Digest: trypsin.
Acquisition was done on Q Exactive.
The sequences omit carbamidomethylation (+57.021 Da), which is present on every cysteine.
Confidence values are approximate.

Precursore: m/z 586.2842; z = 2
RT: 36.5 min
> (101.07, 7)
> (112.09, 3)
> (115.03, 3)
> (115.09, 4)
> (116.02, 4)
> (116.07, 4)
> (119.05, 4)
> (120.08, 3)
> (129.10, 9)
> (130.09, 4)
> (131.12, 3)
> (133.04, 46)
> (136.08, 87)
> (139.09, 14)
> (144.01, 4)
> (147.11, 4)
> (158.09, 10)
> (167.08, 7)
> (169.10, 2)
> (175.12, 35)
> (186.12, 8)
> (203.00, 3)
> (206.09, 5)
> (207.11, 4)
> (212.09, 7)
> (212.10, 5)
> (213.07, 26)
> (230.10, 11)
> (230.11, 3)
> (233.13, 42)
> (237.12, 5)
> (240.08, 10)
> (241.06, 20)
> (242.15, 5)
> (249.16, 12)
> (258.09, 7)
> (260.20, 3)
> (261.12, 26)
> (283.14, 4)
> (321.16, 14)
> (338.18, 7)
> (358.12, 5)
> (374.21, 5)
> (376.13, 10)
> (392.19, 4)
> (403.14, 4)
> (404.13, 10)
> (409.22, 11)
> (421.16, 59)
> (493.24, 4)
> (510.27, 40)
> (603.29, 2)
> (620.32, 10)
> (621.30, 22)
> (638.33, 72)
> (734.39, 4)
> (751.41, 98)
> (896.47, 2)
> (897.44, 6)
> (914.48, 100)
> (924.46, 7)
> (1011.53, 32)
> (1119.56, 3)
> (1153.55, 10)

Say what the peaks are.
175.12 is y1 +R; 338.18 is y2 +Y; 409.22 is y3 +A; 510.27 is y4 +T; 638.33 is y5 +Q; 751.41 is y6 +L; 914.48 is y7 +Y; 1011.53 is y8 +P; 258.09 is b2 +CP; 421.16 is b3 +Y; 158.09 is y1-NH3; 321.16 is y2-NH3; 392.19 is y3-NH3; 493.24 is y4-NH3; 620.32 is y5-H2O; 621.30 is y5-NH3; 734.39 is y6-NH3; 896.47 is y7-H2O; 897.44 is y7-NH3; 240.08 is b2-H2O; 403.14 is b3-H2O; 133.04 is a1; 230.10 is a2; 212.10 is int(QT-H2O); 230.11 is int(QT); 233.13 is int(PY-CO); 242.15 is int(LQ); 261.12 is int(PY); 101.07 is immonium Q; 112.09 is immonium R-NH3; 136.08 is immonium Y

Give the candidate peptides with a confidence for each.
CPYLQTAYR (confidence 99%)

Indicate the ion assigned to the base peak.
m/z 914.48 corresponds to y7, i.e. the last 7 residues (YLQTAYR), charge 1+.

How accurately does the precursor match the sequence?
+4.0 ppm, based on a calculated m/z of 586.2819.